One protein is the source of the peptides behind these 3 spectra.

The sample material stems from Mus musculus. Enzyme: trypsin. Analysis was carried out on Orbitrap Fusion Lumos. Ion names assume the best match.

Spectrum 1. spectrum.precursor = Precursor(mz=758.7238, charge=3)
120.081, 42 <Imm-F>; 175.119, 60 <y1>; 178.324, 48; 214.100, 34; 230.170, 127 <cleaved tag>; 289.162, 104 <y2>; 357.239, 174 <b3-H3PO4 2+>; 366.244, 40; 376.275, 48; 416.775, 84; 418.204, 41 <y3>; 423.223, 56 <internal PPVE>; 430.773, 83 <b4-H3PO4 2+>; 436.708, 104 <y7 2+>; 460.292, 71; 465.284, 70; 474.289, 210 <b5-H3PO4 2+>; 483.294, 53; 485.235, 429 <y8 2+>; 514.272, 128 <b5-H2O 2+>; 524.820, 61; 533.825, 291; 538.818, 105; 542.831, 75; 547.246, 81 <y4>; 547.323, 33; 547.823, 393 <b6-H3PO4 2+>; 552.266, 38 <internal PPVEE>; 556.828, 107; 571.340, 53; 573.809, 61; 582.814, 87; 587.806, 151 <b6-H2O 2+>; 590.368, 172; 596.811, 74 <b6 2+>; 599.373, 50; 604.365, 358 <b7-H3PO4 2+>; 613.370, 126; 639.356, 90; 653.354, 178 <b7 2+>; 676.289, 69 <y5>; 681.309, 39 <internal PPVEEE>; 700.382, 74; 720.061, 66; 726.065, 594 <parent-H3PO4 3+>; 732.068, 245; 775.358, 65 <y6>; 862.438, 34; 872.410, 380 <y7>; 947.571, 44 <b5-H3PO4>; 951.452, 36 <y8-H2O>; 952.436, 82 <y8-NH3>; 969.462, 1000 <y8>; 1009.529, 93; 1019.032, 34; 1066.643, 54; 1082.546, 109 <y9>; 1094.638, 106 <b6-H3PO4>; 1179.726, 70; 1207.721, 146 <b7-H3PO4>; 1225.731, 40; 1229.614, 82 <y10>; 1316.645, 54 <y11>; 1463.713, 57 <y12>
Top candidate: (tmt)-K(tmt)GS(ph)FSFLPPVEEENR
Probability correct: 99%

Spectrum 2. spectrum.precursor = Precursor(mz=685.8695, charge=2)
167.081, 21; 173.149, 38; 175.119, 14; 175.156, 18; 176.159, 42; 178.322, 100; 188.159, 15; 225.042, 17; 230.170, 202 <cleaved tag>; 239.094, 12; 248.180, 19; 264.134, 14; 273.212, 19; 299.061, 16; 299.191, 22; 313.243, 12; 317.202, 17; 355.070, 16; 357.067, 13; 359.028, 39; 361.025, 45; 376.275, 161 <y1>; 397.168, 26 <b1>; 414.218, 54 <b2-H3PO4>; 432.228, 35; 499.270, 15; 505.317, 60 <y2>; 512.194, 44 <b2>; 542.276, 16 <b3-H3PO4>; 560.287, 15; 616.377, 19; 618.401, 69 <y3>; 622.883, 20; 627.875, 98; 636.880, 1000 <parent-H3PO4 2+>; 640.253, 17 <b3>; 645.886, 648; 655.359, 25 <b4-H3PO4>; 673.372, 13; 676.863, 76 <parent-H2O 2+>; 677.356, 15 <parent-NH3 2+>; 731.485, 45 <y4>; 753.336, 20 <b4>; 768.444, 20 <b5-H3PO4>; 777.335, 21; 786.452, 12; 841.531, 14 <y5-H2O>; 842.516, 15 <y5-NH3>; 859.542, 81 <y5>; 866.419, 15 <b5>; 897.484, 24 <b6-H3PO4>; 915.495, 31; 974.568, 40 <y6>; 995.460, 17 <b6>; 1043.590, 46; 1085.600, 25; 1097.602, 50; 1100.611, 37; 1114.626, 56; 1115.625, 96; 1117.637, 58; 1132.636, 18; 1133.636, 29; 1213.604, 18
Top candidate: (tmt)-S(ph)DQLLEK(tmt)
Probability correct: 99%

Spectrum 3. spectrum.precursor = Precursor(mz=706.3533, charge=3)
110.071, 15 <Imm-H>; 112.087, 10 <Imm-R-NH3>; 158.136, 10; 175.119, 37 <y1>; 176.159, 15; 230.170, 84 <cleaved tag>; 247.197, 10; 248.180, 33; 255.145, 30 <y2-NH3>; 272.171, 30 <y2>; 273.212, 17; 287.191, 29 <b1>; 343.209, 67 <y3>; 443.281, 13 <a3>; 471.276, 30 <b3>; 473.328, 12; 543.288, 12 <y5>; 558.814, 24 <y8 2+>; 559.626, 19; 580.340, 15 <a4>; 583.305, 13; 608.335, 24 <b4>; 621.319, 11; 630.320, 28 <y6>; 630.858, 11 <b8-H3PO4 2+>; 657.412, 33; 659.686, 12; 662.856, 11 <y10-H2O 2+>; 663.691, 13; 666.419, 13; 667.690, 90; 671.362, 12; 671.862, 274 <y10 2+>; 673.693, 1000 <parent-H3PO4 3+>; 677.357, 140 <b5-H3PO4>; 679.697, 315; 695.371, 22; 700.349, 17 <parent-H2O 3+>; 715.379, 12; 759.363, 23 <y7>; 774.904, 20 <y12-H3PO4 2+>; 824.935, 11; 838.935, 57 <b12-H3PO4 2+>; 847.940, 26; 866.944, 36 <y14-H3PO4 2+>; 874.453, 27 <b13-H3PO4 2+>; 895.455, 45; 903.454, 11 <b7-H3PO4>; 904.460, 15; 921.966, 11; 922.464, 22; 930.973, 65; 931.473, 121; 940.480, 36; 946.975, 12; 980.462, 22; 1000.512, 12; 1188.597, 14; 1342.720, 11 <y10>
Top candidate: (tmt)-GPSHS(ph)PEK(tmt)ESAEAPR
Probability correct: 99%

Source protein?
Cardiac-enriched FHL2-interacting protein (CEFIP, D3Z1D3).

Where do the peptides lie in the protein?
KGSFSFLPPVEEENR (952-966), SDQLLEK (1176-1182), GPSHSPEKESAEAPR (1380-1394).

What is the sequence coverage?
Together they cover 37 out of 1412 residues (3%).